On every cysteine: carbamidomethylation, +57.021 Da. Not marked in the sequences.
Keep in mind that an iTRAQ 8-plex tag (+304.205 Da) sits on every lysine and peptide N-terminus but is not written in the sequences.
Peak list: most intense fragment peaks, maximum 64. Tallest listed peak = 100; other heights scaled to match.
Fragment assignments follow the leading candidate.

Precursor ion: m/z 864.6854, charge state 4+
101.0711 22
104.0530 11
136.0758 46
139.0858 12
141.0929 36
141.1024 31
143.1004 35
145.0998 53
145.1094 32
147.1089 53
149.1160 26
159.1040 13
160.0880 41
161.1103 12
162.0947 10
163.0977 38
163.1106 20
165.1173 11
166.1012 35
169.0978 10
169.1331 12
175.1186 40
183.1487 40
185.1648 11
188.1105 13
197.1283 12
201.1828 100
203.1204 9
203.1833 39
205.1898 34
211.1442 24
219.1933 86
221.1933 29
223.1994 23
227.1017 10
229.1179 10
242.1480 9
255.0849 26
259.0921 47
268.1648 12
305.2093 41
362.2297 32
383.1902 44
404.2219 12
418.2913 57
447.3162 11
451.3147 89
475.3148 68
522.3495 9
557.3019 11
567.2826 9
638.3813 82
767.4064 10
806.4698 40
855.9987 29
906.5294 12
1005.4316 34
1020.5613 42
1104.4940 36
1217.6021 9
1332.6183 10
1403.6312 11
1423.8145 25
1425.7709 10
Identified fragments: 175.1186: y1, 404.2219: y4, 567.2826: y5, 1005.4316: y9, 1104.4940: y10, 1217.6021: y11, 1332.6183: y12, 1403.6312: y13, 362.2297: b1, 475.3148: b2, 638.3813: b3, 806.4698: b5, 1020.5613: b7, 447.3162: a2, 268.1648: int PAV, 383.1902: int PAVD, 101.0711: immonium Q, 104.0530: immonium M, 136.0758: immonium Y, 305.2093: whole tag
Matches:
1. GIYPAVDPLGSTSTM[+15.9949]LQADIVGDEHYGTAR at M+1	strong
Modifications: oxidation on M15; Chemical formula: C143[13C]7H236N39[15N]O51S; Theoretical neutral mass: 3453.7029 Da; Explained intensity: 33%; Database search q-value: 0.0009; Order not shown by the fragments: P4-A5, V6-D7, P8-Q17, G22-H25, G27-A29

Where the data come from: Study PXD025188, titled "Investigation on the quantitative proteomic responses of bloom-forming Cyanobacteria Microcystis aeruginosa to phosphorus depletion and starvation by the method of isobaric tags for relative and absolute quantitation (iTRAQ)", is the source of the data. Species sampled: Microcystis aeruginosa. Digestion of the proteins employed trypsin. The fragmentation method was HCD, and the measurements were made on Q Exactive HF.